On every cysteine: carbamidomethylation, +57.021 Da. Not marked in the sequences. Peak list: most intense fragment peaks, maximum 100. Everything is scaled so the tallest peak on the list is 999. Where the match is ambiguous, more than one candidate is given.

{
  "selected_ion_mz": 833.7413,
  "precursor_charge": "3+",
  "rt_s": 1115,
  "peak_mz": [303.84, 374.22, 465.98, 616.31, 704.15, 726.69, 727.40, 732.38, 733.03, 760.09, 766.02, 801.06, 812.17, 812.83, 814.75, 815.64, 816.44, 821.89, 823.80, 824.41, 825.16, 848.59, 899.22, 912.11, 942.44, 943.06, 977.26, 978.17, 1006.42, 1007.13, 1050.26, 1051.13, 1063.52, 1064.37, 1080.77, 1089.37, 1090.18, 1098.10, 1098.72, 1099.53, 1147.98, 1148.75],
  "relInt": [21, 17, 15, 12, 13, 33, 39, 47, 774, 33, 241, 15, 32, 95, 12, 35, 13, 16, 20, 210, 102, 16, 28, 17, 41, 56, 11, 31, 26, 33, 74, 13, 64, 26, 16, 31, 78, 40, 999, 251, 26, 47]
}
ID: GM(ox)VPSGASTGEHEAIELRDGDKAR (confidence 90%)
Formula: C101H167N33O39S
Theoretical neutral mass: 2498.1820 Da
Precursor mass error: +8.0 ppm
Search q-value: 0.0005
From protein: Enolase (eno, A0A2T5IN80)
Location: 35-58
Precursor neutral mass: 2498.202 Da
Ions assigned:
b7: 616.31
y21(3+): 733.03
y22(3+): 766.02
y16(2+): 899.22
y17(2+): 942.44
y18(2+): 978.17
y20(2+): 1050.26
b21(2+): 1063.52
y21(2+): 1098.72
y22(2+): 1147.98

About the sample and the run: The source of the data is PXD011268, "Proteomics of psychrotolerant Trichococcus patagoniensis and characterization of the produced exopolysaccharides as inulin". Organism of origin: Trichococcus patagoniensis. The peptides result from digestion with trypsin. The mass spectrometer used was LTQ Orbitrap, with CID as the fragmentation method. The fragment scans are low resolution (about ±0.5 m/z).